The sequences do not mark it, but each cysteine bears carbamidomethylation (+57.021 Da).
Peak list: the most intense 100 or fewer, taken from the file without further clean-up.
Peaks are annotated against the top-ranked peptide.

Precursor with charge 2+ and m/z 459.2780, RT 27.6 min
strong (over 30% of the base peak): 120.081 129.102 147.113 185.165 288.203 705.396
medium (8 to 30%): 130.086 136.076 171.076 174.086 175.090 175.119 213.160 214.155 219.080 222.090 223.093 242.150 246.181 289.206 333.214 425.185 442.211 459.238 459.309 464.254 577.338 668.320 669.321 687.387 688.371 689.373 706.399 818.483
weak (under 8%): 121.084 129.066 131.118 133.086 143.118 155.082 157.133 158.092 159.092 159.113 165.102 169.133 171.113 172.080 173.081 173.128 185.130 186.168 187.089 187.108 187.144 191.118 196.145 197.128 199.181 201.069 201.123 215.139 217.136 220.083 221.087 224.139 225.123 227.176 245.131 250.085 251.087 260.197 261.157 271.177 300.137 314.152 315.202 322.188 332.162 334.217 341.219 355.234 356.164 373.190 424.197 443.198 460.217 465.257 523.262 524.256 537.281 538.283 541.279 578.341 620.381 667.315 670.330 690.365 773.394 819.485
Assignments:
- 147.113: y(1)
- 246.181: y(2)
- 333.214: y(3)
- 464.254: y(4)
- 577.338: y(5)
- 705.396: y(6)
- 818.483: y(7)
- 213.160: b(2)
- 341.219: b(3)
- 129.102: y(1)-H2O
- 130.086: y(1)-NH3
- 315.202: y(3)-H2O
- 687.387: y(6)-H2O
- 688.371: y(6)-NH3
- 185.165: a(2)
- 314.152: internal IMS-H2O
- 332.162: internal IMS
- 355.234: internal LQI
- 373.190: internal QIM
- 186.168: a(2) M+1
- 334.217: y(3) M+1
- 465.257: y(4) M+1
- 578.341: y(5) M+1
- 689.373: y(6)-NH3 M+1
- 706.399: y(6) M+1
- 819.485: y(7) M+1
Peptide: VLQIMSVK (prob. 0.99)
Modified residues: none
Chemical formula: C41H76N10O11S
Calculated monoisotopic mass: 916.5416 Da
Precursor mass error: -0.1 ppm
Intensity explained: 46%
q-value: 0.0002
Precursor neutral mass: 916.541 Da

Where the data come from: Digestion of the proteins employed trypsin. The measurements used Q Exactive HF as the mass spectrometer and HCD for fragmentation.